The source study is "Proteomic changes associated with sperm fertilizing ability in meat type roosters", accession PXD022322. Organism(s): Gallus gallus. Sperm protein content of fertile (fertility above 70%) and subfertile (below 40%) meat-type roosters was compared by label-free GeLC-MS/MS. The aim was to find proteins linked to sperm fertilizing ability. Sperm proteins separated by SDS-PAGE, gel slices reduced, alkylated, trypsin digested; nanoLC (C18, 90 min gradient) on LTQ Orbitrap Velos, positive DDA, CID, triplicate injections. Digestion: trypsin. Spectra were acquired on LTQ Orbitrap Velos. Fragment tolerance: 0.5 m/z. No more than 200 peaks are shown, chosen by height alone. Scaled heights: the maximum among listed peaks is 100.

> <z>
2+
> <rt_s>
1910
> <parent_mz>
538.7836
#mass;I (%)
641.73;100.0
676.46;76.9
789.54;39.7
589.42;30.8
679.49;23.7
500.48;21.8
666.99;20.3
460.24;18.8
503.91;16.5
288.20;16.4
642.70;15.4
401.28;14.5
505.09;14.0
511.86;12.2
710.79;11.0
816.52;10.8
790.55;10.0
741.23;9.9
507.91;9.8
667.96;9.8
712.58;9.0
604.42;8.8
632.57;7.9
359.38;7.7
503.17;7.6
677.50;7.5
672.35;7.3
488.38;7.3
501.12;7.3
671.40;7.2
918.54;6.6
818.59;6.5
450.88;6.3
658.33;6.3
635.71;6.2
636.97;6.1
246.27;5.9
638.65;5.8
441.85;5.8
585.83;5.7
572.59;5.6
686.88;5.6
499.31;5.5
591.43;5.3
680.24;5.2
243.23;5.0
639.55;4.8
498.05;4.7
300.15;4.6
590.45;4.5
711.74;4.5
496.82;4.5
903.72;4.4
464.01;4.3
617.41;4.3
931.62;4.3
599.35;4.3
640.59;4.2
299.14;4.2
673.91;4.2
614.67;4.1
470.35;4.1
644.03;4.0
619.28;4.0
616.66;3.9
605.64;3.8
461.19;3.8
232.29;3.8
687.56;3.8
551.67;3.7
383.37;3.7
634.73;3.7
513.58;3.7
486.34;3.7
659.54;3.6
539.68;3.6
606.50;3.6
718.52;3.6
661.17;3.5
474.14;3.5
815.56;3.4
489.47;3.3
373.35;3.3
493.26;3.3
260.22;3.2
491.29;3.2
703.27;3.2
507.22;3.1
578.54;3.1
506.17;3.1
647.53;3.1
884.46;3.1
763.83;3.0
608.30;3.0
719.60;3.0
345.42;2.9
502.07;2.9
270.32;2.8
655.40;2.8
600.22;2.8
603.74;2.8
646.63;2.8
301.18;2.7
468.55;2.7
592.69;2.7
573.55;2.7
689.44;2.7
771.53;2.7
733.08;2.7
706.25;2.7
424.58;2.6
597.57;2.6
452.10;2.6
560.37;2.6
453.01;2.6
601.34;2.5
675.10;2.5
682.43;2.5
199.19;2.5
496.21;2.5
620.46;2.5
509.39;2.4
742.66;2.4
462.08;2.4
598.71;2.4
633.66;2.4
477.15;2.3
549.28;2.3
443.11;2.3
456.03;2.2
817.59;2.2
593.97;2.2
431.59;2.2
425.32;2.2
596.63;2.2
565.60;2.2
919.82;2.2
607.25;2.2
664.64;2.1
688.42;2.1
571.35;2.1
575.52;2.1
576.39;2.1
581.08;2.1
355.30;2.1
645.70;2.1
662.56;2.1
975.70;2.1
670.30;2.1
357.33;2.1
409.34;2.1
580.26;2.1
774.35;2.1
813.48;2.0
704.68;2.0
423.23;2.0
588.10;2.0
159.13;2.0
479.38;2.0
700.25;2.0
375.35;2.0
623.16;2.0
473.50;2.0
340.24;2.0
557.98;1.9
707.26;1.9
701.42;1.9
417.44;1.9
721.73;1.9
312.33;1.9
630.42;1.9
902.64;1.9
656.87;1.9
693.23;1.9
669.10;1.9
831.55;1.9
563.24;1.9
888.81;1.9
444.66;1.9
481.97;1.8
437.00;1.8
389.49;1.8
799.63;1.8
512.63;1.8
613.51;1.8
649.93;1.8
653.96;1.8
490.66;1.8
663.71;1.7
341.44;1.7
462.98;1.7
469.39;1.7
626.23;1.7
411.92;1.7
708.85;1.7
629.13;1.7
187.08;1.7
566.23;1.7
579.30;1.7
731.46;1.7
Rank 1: TGELSETIAR
Conf.: 99%
Next best: none in contention
PTMs: none
Elemental formula: C44H77N13O18
Calculated monoisotopic mass: 1075.5510 Da
Precursor mass error: +1.6 ppm
Intensity explained: 23%
Precursor neutral mass: 1075.553 Da
Stretches of unproven order: T1-G2, A9-R10
Peak annotations:
246.27 y2
260.22 a3
288.20 b3
359.38 y3
401.28 b4
470.35 b5-18
589.42 y5
590.45 y5 isotope
599.35 b6-18
617.41 b6
676.46 y6
677.50 y6 isotope
771.53 y7-18
789.54 y7
790.55 y7 isotope
813.48 b8-18
918.54 y8